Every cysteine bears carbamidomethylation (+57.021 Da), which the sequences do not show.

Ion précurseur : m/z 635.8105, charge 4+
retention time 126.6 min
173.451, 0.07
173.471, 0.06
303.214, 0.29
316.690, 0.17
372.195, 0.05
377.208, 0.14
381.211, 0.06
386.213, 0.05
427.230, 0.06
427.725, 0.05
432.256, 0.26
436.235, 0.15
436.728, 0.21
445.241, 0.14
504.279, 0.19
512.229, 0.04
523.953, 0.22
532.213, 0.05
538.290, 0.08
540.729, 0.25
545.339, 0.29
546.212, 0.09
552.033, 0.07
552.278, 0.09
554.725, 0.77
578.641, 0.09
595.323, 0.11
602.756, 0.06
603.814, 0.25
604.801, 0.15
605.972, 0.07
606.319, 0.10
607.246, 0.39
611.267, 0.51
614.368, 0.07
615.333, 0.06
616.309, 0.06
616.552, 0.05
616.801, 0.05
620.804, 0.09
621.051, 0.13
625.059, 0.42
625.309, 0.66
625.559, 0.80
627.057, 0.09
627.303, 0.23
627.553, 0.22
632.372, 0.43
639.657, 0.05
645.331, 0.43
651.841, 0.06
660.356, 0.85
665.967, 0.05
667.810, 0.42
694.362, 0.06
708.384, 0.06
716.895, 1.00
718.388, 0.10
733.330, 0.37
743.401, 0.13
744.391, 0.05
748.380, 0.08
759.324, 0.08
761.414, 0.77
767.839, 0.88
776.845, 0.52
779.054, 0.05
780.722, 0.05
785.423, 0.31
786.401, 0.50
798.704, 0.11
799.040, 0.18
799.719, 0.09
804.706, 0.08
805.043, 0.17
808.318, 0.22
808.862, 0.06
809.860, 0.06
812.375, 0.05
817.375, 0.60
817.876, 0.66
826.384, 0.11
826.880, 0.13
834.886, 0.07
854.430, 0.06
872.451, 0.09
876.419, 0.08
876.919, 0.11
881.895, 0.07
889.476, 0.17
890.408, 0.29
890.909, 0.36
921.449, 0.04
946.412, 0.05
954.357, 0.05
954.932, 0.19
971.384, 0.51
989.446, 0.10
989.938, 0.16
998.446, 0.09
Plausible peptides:
#1 [Carbamyl]-YERDSNYHLLMSVQESLERK (leaning, 75%)
Observed mass: 2539.213 Da
Peak identities: 716.895 [y12²⁺] | 767.839 [b12-H2O²⁺] | 660.356 [y11²⁺] | 554.725 [b8²⁺] | 761.414 [y6] | 817.876 [b13-H2O²⁺+i] | 817.375 [b13-H2O²⁺] | 776.845 [b12²⁺] | 971.384 [b7] | 611.267 [b9²⁺] | 632.372 [y5] | 645.331 [y16³⁺] | 667.810 [b10²⁺] | 607.246 [b4] | 733.330 [b11²⁺] | 890.909 [b14²⁺+i] | 785.423 [y13²⁺] | 890.408 [b14²⁺] | 303.214 [y2] | 545.339 [y4] | 432.256 [y3] | 603.814 [y10²⁺] | 808.318 [b6] | 523.953 [y13³⁺] | 436.728 [y7-NH3²⁺] | 954.932 [b15²⁺] | 799.040 [b19³⁺+i] | 889.476 [y7] | 316.690 [y5²⁺] | 989.938 [b16-NH3²⁺] | 436.235 [y7-H2O²⁺] | 445.241 [y7²⁺] | 826.880 [b13²⁺+i] | 743.401 [y6-H2O] | 826.384 [b13²⁺] | 798.704 [b19³⁺] | 989.446 [b16-H2O²⁺] | 872.451 [y7-NH3] | 998.446 [b16²⁺] | 552.278 [y18⁴⁺+i] | 546.212 [b8-NH3²⁺] | 538.290 [y9²⁺] | 614.368 [y5-H2O] | 881.895 [b14-NH3²⁺] | 552.033 [y18⁴⁺] | 381.211 [y6²⁺] | 602.756 [b9-NH3²⁺] | 708.384 [y12-NH3²⁺] | 651.841 [y11-NH3²⁺] | 954.357 [b7-NH3] | 946.412 [b15-NH3²⁺] | 744.391 [y6-NH3] | 665.967 [b16³⁺]

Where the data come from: Material from Mus musculus was analysed. Synaptosomes/microsomes isolated by sucrose-gradient centrifugation, cross-linked with 1 mM DSSO, reduced, alkylated, Lys-C/trypsin digested, SCX fractionated; C18 reversed-phase LC on Orbitrap with CID-MS2-MS3-ETD-MS2 acquisition. Sample details: run type: fraction series; strain: C57BL/6; material: hippocampus; extract: synaptosome fraction; treatment: DSSO cross-linking; fraction: SCX fraction 19. The peptides result from digestion with trypsin. Spectra were recorded on LTQ Orbitrap Elite using CID fragmentation.